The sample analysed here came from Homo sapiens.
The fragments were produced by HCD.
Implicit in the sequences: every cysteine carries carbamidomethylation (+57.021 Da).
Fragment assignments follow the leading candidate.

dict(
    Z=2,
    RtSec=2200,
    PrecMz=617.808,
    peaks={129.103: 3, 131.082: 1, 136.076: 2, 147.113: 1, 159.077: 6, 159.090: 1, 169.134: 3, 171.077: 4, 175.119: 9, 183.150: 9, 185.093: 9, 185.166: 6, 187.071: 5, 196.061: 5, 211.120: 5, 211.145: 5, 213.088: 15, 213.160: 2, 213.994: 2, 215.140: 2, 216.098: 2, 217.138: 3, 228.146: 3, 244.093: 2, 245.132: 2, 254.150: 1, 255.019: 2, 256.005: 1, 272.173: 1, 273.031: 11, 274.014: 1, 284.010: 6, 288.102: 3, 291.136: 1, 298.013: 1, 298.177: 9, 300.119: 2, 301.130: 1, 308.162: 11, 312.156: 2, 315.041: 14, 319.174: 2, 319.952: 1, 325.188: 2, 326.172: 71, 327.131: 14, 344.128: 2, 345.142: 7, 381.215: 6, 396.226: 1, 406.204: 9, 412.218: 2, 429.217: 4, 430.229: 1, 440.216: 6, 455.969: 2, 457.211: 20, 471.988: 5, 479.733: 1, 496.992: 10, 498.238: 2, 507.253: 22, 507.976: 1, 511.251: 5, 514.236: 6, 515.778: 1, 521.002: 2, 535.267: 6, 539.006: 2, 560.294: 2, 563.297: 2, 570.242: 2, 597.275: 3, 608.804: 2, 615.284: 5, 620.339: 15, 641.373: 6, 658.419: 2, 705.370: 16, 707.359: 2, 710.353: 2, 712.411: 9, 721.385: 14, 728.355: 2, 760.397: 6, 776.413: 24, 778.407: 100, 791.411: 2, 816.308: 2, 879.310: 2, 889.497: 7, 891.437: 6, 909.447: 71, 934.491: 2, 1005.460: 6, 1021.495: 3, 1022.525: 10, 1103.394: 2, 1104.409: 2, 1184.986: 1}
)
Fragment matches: y1 +R at 175.119 | y3 +GS at 319.174 | y4 +S at 406.204 | y5 +T at 507.253 | y6 +I at 620.339 | y7 +T at 721.385 | y8 +G at 778.407 | y9 +M at 909.447 | y10 +I at 1022.525 | y11²⁺ +P at 560.294 | b2 +DP at 213.088 | b3 +I at 326.172 | b4 +M at 457.211 | b5 +G at 514.236 | b6 +T at 615.284 | y8-H2O at 760.397 | y9-H2O at 891.437 | b3-H2O at 308.162 | b6-H2O at 597.275 | b7-H2O at 710.353 | a2 at 185.093 | a3 at 298.177 | a4 at 429.217 | precursor-H2O²⁺ at 608.804 | int(GT-CO) at 131.082 | int(GT) at 159.077 | int(PI-CO) at 183.150 | int(PI) at 211.145 | int(TI) at 215.140 | int(IM-CO) at 217.138 | int(IM) at 245.132
First choice: DPIMGTITSGSR
Est. probability: 99%
Monoisotopic mass: 1233.6023 Da
Organism: Homo sapiens
Observed mass: 1233.601 Da